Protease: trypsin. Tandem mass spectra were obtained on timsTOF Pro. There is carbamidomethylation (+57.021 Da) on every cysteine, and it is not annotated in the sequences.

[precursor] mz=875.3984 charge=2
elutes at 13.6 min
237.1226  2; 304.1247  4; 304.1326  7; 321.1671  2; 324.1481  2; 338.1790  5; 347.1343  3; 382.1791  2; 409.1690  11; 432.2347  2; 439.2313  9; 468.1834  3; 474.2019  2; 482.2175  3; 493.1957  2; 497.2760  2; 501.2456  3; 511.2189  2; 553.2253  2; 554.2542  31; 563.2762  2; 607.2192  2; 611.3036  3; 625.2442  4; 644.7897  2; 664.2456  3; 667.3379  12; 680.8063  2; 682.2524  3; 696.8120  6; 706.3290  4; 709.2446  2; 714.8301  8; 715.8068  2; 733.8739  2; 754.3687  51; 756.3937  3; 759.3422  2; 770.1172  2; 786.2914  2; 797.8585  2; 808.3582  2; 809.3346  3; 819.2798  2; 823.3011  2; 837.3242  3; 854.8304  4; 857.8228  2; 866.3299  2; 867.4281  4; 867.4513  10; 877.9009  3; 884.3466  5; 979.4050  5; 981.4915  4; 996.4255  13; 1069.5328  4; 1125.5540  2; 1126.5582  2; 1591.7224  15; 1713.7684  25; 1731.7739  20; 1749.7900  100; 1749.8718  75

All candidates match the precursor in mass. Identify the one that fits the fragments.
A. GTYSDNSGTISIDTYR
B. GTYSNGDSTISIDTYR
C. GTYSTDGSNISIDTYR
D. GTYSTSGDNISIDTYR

The peptide is GTYSTDGSNISIDTYR (C). The number of matched b and y ions is 10 for A, 10 for B, 14 for C and 11 for D.

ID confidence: confident
Fragment ions:
338.1790,y2
439.2313,y3
554.2542,y4
667.3379,y5
754.3687,y6
867.4513,y7
981.4915,y8
1125.5540,y10
563.2762,y10^2+
714.8301,y13^2+
1591.7224,y14
409.1690,b4
625.2442,b6
996.4255,b10
304.1326,b3-H2O
664.2456,b7-H2O
979.4050,b10-NH3
1749.7900,precursor
1126.5582,y10 isotope